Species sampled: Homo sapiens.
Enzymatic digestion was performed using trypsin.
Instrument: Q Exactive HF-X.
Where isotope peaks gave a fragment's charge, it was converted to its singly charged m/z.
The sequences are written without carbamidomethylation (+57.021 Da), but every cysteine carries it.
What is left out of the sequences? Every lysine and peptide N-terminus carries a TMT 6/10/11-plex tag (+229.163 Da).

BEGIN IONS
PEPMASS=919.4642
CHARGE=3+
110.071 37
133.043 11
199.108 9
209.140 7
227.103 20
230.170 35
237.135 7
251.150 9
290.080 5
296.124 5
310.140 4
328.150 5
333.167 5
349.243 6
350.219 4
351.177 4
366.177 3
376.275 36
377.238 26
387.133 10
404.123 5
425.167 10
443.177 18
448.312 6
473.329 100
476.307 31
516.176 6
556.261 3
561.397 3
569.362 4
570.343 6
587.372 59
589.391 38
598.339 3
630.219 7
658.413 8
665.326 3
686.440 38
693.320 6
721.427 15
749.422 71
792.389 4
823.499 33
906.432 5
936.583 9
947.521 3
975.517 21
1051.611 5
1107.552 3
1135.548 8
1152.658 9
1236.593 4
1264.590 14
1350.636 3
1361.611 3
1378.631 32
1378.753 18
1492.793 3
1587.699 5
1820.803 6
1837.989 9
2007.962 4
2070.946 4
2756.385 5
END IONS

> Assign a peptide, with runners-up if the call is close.
FVLCPECENPETDLHVNPK
Posterior probability: 99%

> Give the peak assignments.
{"110.071": "imm(H)", "133.043": "imm(C(cam))", "199.108": "int(PE-CO)", "209.140": "int(HV-CO)", "227.103": "int(PE)", "230.170": "whole tag", "237.135": "int(HV)", "251.150": "int(LH)", "290.080": "int(EC)", "310.140": "int(PET-H2O)", "328.150": "int(PET)", "349.243": "a1", "350.219": "int(LHV)", "351.177": "int(HVN)", "366.177": "int(DLH)", "376.275": "y1", "377.238": "b1", "387.133": "int(CPE)", "404.123": "int(CEN)", "443.177": "int(PETD)", "448.312": "a2", "473.329": "y2", "476.307": "b2", "516.176": "int(PECE)", "556.261": "int(PETDL)", "561.397": "a3", "569.362": "y3-H2O", "570.343": "y3-NH3", "587.372": "y3", "589.391": "b3", "630.219": "int(PECEN)", "686.440": "y4", "693.320": "int(PETDLH)", "721.427": "a4", "749.422": "b4", "823.499": "y5", "936.583": "y6", "947.521": "a6", "975.517": "b6", "1051.611": "y7", "1107.552": "a7", "1135.548": "b7", "1152.658": "y8", "1236.593": "a8", "1264.590": "b8", "1350.636": "a9", "1361.611": "b9-NH3", "1378.631": "b9", "1378.753": "y10", "1492.793": "y11", "1587.699": "b11-NH3", "1820.803": "b13", "2007.962": "y15", "2070.946": "b15", "2756.385": "precursor"}

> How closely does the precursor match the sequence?
Calculated m/z: 919.4644; error: -0.3 ppm.